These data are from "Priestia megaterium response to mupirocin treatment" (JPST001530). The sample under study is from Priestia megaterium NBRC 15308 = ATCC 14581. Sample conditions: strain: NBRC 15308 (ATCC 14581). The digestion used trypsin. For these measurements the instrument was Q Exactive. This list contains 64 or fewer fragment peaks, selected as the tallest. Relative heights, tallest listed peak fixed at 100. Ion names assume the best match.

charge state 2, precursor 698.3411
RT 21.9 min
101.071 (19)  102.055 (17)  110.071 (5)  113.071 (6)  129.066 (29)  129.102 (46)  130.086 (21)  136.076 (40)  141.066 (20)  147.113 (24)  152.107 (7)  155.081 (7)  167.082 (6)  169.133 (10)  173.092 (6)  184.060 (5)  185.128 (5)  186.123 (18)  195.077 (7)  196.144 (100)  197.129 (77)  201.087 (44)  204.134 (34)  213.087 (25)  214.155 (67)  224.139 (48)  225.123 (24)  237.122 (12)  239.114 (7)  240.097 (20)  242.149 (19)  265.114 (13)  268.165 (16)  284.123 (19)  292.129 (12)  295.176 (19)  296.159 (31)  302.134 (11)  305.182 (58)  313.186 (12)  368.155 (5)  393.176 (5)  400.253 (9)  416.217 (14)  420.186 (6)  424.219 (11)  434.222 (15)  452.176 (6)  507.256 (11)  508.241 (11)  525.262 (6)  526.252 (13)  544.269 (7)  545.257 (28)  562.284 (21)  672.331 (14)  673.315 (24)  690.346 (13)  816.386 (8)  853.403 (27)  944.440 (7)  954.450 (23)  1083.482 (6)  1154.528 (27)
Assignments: 147.113: y1; 204.134: y2; 305.182: y3; 434.222: y4; 562.284: y5; 690.346: y6; 853.403: y7; 954.450: y8; 1083.482: y9; 1154.528: y10; 242.149: b2; 313.186: b3; 129.102: y1-H2O; 130.086: y1-NH3; 186.123: y2-H2O; 416.217: y4-H2O; 544.269: y5-H2O; 545.257: y5-NH3; 672.331: y6-H2O; 673.315: y6-NH3; 224.139: b2-H2O; 225.123: b2-NH3; 295.176: b3-H2O; 296.159: b3-NH3; 424.219: b4-H2O; 525.262: b5-H2O; 526.252: b5-NH3; 816.386: b7-H2O; 944.440: b8-H2O; 101.071: a1; 214.155: a2; 173.092: internal-AE-CO; 185.128: internal-LA; 201.087: internal-AE; 284.123: internal-AET-H2O; 292.129: internal-YQ; 302.134: internal-AET; 393.176: internal-TYQ; 420.186: internal-YQQ; 102.055: Imm-E; 136.076: Imm-Y
Possible peptides:
1. QLAETYQQETGK, probability 99%
Mods: none
Molecular formula: C59H94N16O23
Error: -0.1 ppm
Intensity explained: 68%
Bond coverage: 10 of 11
Protein: Small GTP-binding domain protein (BG04_3750, A0A0B6APF8)
Location: 334-345
Taxon: Priestia megaterium